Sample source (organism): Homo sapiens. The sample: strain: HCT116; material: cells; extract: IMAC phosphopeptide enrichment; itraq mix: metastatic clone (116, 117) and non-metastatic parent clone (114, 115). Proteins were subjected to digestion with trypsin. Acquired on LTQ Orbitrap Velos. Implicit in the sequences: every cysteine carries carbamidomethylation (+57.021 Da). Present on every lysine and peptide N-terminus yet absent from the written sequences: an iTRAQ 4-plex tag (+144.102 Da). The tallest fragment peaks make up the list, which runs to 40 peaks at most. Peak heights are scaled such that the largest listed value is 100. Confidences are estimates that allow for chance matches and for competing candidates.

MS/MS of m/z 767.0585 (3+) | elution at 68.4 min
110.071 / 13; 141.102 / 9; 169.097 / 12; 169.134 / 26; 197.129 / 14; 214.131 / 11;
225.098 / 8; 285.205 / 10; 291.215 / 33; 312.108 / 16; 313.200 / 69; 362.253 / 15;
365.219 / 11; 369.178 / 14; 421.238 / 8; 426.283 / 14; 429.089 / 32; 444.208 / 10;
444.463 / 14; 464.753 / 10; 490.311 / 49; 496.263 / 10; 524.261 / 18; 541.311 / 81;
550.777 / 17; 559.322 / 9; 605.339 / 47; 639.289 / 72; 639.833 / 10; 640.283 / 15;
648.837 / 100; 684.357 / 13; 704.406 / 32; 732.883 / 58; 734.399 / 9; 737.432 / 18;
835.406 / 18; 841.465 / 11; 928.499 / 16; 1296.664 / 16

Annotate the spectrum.
110.07 = imm(H) | 141.10 = internal-PA-CO | 169.10 = internal-PA | 169.13 = internal-PV-CO | 197.13 = internal-PV | 225.10 = internal-SH | 291.22 = y1 | 312.11 = b1 | 313.20 = b2-H3PO4 | 362.25 = y2 | 365.22 = internal-PVPA | 369.18 = internal-PVGD | 421.24 = y7++ | 426.28 = b3-H3PO4 | 464.75 = y8++ | 490.31 = y4 | 496.26 = a3 | 524.26 = b3 | 541.31 = b4-H3PO4 | 550.78 = y10++ | 605.34 = y5 | 639.29 = b4 | 639.83 = y12-H2O++ | 640.28 = b4 iso1 | 648.84 = y12++ | 684.36 = y13++ | 704.41 = y6 | 732.88 = y14++ | 734.40 = precursor-H3PO4+++ | 737.43 = b6-H3PO4 | 835.41 = b6 | 841.47 = y7 | 928.50 = y8 | 1296.66 = y12

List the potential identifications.
S[Phospho]VIDPVPAPVGDSHVDGAAK [confident, 99%]

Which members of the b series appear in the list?
b1, b3, b4 and b6.

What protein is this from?
Serine/threonine-protein kinase PAK 2 (PAK2, Q13177), residues 197 to 216.